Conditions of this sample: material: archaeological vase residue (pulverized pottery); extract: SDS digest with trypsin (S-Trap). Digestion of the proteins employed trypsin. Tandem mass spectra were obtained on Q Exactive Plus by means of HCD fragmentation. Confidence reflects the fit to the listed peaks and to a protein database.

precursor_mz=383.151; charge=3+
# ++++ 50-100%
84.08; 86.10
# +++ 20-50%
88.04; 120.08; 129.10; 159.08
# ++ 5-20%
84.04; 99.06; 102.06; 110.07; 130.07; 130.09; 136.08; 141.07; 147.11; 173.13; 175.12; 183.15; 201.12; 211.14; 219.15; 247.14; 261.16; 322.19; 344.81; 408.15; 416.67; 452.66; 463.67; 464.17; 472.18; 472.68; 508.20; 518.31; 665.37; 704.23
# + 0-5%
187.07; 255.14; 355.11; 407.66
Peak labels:
- y1, 175.12
- y6 2+, 452.66
- b4-H2O, 472.18
- imm. K-NH3, 84.08
- imm. D, 88.04
- imm. Y, 136.08
Rank 1: KN[+0.9840]MDC[+57.0215]YC[+57.0215]R
Conf.: outside chance, 35%
Lower-ranked matches: none of these - favoured, 65%